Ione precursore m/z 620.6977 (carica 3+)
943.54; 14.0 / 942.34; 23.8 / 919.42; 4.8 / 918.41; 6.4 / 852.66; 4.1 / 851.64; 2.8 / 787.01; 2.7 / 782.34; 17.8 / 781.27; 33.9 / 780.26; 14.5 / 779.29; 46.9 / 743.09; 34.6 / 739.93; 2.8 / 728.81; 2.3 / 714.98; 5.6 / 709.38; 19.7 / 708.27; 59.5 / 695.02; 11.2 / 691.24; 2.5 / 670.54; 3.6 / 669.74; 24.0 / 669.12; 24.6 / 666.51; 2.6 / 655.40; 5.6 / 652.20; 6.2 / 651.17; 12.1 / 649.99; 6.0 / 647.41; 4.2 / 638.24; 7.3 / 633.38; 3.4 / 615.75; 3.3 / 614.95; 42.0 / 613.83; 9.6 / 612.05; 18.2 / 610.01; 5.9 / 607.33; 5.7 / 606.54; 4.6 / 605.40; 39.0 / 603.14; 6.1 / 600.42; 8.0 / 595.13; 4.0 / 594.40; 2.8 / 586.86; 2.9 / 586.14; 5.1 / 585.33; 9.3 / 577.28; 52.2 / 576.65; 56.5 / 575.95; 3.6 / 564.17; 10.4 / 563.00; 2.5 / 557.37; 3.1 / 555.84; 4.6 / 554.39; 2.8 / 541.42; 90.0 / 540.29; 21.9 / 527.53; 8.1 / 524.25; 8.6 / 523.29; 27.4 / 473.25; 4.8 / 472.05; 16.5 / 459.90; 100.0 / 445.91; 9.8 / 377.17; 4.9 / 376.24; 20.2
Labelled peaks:
y1 +K[TMT6plex]	376.24
y2 +F	523.29
y3 +Q	651.17
y4 +G	708.27
y5 +A	779.29
y6 +Y	942.34
y7^2+ +H	540.29
y9^2+ +PV	638.24
y10^2+ +I	695.02
b2 +[TMT6plex]-IE	472.05
b3 +I	585.33
b5 +PV	781.27
b6 +H	918.41
b6^2+	459.90
b7^2+ +Y	541.42
b8^2+ +A	576.65
b9^2+ +G	605.40
b10^2+ +Q	669.12
b11^2+ +F	743.09
p-H2O^3+	614.95
y1 13C	377.17
b2 13C	473.25
y2 13C	524.25
y3 13C	652.20
y4 13C	709.38
y5 13C	780.26
b5 13C	782.34
Top candidate: [TMT6plex]-IEIPVHYAGQFK[TMT6plex]
Match confidence: 0.99
Modified residues: a TMT 6/10/11-plex tag on the N-terminus and a TMT 6/10/11-plex tag on K12; Monoisotopic mass: 1859.0711 Da; Precursor mass error: +0.1 ppm; Share of listed intensity explained: 74%; Backbone bonds with an ion: 9 of 11; From protein: GRB2-associated and regulator of MAPK protein (Garem1, Q3UFT3); Observed mass: 1859.071 Da; Order taken from the database: I1-E2, P4-V5

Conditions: The biological source of the sample is Mus musculus. Protein digestion was performed with trypsin. The fragments were produced by CID. Fragment m/z values are accurate only to about 0.5.